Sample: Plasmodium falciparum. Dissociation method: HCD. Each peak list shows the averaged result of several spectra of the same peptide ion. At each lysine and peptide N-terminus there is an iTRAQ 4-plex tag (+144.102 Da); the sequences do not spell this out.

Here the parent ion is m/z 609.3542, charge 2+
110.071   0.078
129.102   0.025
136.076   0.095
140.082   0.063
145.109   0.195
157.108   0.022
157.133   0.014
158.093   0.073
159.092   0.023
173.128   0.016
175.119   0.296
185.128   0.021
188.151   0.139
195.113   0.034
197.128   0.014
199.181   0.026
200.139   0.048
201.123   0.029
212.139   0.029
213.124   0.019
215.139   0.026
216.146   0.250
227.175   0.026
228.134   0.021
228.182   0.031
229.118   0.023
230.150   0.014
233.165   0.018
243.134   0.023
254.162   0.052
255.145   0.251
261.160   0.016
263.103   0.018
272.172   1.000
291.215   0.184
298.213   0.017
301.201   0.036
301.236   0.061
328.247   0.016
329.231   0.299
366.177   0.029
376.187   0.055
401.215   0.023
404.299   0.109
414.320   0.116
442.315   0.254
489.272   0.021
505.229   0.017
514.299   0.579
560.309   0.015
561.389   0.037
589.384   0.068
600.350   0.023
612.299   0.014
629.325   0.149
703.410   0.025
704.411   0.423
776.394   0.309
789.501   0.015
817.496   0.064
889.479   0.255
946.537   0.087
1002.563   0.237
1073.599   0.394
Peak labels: y2 = 272.17; y4 = 514.30; b5 = 704.41; y6 = 776.39; b2 = 329.23; y1 = 175.12; y7 = 889.48; b3 = 442.32; y2-NH3 = 255.15; b1 = 216.15; y8 = 1002.56; whole tag = 145.11; y5 = 629.33; a1 = 188.15; a3 = 414.32; b7 = 946.54; y1-NH3 = 158.09; b4 = 589.38; b6 = 817.50; a2 = 301.24; int LFD = 376.19; y2-H2O = 254.16; a4 = 561.39; int DL-CO = 201.12; int LE-CO = 215.14; int LL = 227.18; int LL-CO = 199.18; y1-NH3 isotope = 159.09; y3 = 401.22; p-H2O²⁺ = 600.35; int DL = 229.12; int LE = 243.13; y1-H2O = 157.11; int LLFD = 489.27; int FD = 263.10; int LF-CO = 233.17; int FDLE = 505.23; int LF = 261.16; a6 = 789.50; y5-NH3 = 612.30
Leading candidate: ALLFDLEPR
P(correct): 99%
Other contenders: none in contention
Chemical formula: C54[13C]3H92N13[15N]O15
Share of listed intensity explained: 81%
Cleavages seen: 8 of 8